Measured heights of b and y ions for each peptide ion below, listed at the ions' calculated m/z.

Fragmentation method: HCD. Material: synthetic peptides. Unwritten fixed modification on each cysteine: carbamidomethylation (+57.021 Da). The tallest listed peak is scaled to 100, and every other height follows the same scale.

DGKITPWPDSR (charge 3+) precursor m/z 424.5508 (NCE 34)
* 173.056 1 b2
* 175.119 70 y1
* 237.619 31 y4 2+
* 258.145 1 b5 2+
* 262.151 100 y2
* 301.151 6 b3
* 306.671 2 b6 2+
* 377.178 14 y3
* 379.185 1 y6 2+
* 399.711 1 b7 2+
* 414.235 4 b4
* 474.231 49 y4
* 486.251 7 y8 2+
* 515.282 16 b5
* 612.335 5 b6
* 660.310 2 y5
* 757.363 1 y6
* 798.414 1 b7

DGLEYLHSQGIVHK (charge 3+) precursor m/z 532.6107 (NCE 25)
* 147.113 3 y1
* 173.056 8 b2
* 284.172 3 y2
* 286.140 14 b3
* 383.240 1 y3
* 415.182 5 b4
* 453.251 9 y8 2+
* 509.793 12 y9 2+
* 553.346 2 y5
* 578.246 1 b5
* 591.325 41 y10 2+
* 655.846 100 y11 2+
* 712.388 17 y12 2+
* 740.899 4 y13 2+
* 768.436 4 y7
* 905.495 1 y8

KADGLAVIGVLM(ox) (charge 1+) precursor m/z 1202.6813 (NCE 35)
* 166.053 16 y1
* 200.139 3 b2
* 279.137 28 y2
* 315.166 13 b3
* 372.188 5 b4
* 378.206 3 y3
* 435.227 7 y4
* 485.272 34 b5
* 548.311 11 y5
* 556.309 56 b6
* 647.380 3 y6
* 655.377 100 b7
* 718.417 2 y7
* 768.461 65 b8
* 825.483 30 b9
* 924.551 46 b10
* 1037.635 21 b11

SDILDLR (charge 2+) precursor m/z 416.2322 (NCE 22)
* 175.119 3 y1
* 203.066 38 b2
* 258.661 1 y4 2+
* 288.203 41 y2
* 315.203 23 y5 2+
* 316.150 26 b3
* 372.716 1 y6 2+
* 403.230 51 y3
* 429.234 3 b4
* 516.314 100 y4
* 544.261 1 b5
* 629.398 68 y5
* 744.425 8 y6

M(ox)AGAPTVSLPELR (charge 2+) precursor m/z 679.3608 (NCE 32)
* 175.119 4 y1
* 219.080 52 b2
* 276.101 39 b3
* 288.203 9 y2
* 347.138 22 b4
* 444.191 1 b5
* 506.295 9 y9 2+
* 514.298 16 y4
* 541.814 1 y10 2+
* 545.239 1 b6
* 627.382 5 y5
* 644.307 1 b7
* 714.414 20 y6
* 813.483 10 y7
* 914.531 7 y8
* 1011.583 100 y9
* 1082.620 7 y10
* 1139.642 14 y11
* 1210.679 2 y12

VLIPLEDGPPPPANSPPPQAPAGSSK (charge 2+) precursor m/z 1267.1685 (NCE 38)
* 147.113 4 y1
* 213.160 30 b2
* 234.145 8 y2
* 321.177 8 y3
* 326.244 3 b3
* 378.198 20 y4
* 423.297 5 b4
* 449.235 11 y5
* 536.381 1 b5
* 546.288 100 y6
* 617.325 31 y7
* 619.312 2 y13 2+
* 703.357 2 y15 2+
* 745.384 3 y8
* 751.884 8 y16 2+
* 800.410 6 y17 2+
* 837.472 1 b8
* 842.437 25 y9
* 848.936 4 y18 2+
* 934.524 1 b9
* 939.489 45 y10
* 1036.542 62 y11
* 1123.574 8 y12
* 1237.617 2 y13
* 1308.654 1 y14
* 1405.707 5 y15
* 1502.760 11 y16
* 1599.812 8 y17
* 1696.865 2 y18
* 1753.887 1 y19

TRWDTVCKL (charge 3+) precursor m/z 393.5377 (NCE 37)
* 132.102 62 y1
* 258.156 46 b2
* 260.197 32 y2
* 420.228 59 y3
* 559.262 100 b4
* 660.310 20 b5

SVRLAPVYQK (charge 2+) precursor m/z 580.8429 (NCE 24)
* 147.113 53 y1
* 187.108 4 b2
* 275.171 32 y2
* 312.695 5 b6 2+
* 343.209 7 b3
* 362.229 5 b7 2+
* 438.235 34 y3
* 443.761 21 b8 2+
* 487.793 6 y8 2+
* 507.790 16 b9 2+
* 527.330 43 b5
* 634.356 24 y5
* 705.393 5 y6
* 723.451 89 b7
* 818.477 8 y7
* 886.515 100 b8
* 1014.573 78 b9

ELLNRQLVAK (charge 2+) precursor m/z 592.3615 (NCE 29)
* 147.113 61 y1
* 218.150 100 y2
* 243.134 23 b2
* 317.218 24 y3
* 356.218 1 b3
* 377.714 12 b6 2+
* 414.756 2 y7 2+
* 430.302 5 y4
* 434.256 19 b7 2+
* 471.298 20 y8 2+
* 483.790 9 b8 2+
* 519.309 4 b9 2+
* 527.840 23 y9 2+
* 558.361 3 y5
* 626.362 8 b5
* 714.462 4 y6
* 754.421 22 b6
* 828.505 19 y7
* 867.505 55 b7
* 941.589 25 y8
* 966.573 96 b8
* 1037.610 56 b9

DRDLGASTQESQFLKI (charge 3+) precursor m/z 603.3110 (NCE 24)
* 132.102 24 y1
* 260.197 100 y2
* 272.135 2 b2
* 314.656 4 b6 2+
* 358.172 9 b7 2+
* 368.224 2 y6 2+
* 373.281 15 y3
* 408.696 7 b8 2+
* 472.725 7 b9 2+
* 496.774 5 y8 2+
* 500.246 8 b4
* 520.349 20 y4
* 537.247 23 b10 2+
* 547.298 13 y9 2+
* 557.268 14 b5
* 580.763 8 b11 2+
* 628.305 64 b6
* 644.792 20 b12 2+
* 648.408 9 y5
* 715.337 49 b7
* 718.326 44 b13 2+
* 735.440 43 y6
* 774.868 13 b14 2+
* 816.385 26 b8
* 838.916 5 b15 2+
* 864.483 55 y7
* 944.443 16 b9
* 992.541 24 y8
* 1073.486 6 b10
* 1093.589 5 y9
* 1288.576 4 b12